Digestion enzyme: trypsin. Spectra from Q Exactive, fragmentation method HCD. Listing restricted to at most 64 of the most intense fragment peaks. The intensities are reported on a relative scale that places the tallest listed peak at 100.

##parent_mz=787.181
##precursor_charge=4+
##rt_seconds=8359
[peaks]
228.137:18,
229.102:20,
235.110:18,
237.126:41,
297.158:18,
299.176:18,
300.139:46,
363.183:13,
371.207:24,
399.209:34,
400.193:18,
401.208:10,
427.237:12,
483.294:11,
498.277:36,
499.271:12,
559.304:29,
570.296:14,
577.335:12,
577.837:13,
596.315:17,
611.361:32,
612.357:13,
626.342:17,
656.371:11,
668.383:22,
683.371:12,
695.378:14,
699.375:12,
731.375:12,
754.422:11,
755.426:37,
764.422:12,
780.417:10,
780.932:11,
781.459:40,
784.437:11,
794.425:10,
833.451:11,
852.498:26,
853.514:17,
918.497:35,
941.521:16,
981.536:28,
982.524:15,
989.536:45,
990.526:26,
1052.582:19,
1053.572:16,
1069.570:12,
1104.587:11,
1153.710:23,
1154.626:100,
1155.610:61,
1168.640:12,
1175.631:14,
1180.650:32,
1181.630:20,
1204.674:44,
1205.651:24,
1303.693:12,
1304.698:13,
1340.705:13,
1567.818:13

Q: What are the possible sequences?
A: AQVQALGLAEAQPMAVVQSVPGAHPVPVYAF, 0.99

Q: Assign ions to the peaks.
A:
- y2, 237.126
- y3, 400.193
- y4, 499.271
- y5, 596.315
- y6, 695.378
- y11, 1154.626
- y13, 1340.705
- y15, 1567.818
- y15²⁺, 784.437
- b3, 299.176
- b4, 427.237
- b5, 498.277
- b6, 611.361
- b7, 668.383
- b8, 781.459
- b9, 852.498
- b10, 981.536
- b11, 1052.582
- b12, 1180.650
- b8-NH3, 764.422
- b24-H2O²⁺, 1168.640
- internal-AQP, 297.158
- internal-PMA, 300.139
- internal-PGAH, 363.183
- internal-PMAV, 399.209
- internal-PGAHPV, 559.304
- internal-PMAVVQ, 626.342

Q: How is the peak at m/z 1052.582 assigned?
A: m/z 1052.582 is due to b11, that is, the first 11 residues (AQVQALGLAEA), charge 1+.